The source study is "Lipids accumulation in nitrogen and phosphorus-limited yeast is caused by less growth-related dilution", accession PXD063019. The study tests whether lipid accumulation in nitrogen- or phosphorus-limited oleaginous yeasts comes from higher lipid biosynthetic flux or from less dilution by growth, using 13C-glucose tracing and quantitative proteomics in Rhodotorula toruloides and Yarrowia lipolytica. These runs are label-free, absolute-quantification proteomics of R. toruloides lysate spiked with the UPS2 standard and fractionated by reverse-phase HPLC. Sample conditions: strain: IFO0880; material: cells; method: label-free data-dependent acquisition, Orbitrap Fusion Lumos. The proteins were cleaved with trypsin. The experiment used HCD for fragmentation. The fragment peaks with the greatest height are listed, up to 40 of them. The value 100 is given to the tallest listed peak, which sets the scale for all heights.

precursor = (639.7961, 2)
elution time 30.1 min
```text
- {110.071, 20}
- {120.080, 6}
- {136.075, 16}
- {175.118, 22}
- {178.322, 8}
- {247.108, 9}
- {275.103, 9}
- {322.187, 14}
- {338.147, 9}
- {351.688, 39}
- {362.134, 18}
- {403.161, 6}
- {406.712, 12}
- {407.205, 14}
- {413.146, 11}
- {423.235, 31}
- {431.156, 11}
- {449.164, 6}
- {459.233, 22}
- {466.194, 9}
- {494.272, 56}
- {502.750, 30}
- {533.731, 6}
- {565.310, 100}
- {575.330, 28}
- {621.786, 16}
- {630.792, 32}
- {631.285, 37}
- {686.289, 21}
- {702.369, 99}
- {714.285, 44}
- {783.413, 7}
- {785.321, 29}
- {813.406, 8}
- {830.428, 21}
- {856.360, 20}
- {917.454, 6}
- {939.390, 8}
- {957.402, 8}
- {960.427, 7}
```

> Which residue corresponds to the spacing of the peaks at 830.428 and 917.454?
The residue mass of serine (S) is 87.032, which matches the gap of 87.026.

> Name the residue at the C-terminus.
It is arginine (R).

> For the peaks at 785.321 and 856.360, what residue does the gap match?
The interval measures 71.039 and matches alanine (A), residue mass 71.037.

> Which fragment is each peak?
y1+ = 175.118, y2+ = 322.187, y3+ = 423.235, y4+ = 494.272, y5+ = 565.310, y6+ = 702.369, y6++ = 351.688, y7+ = 830.428, y8+ = 917.454, y8++ = 459.233, y9++ = 502.750, b2+ = 275.103, b3+ = 362.134, b4+ = 449.164, b6+ = 714.285, b7+ = 785.321, b8+ = 856.360, b9+ = 957.402, y7-NH3+ = 813.406, y7-H2O++ = 406.712, y7-NH3++ = 407.205, b4-H2O+ = 431.156, b9-H2O+ = 939.390, a2+ = 247.108, a6+ = 686.289, prec-H2O++ = 630.792, prec-NH3++ = 631.285, int. YSSQ = 466.194, imm(H) = 110.071, imm(F) = 120.080, imm(Y) = 136.075

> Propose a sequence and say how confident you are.
(-17.03)-QYSSQHAATFR
Match confidence: 0.99

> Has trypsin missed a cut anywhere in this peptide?
Missed cleavages: none.

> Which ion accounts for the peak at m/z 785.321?
The signal at m/z 785.321 corresponds to b7+, namely the first 7 residues (QYSSQHA), charge 1+.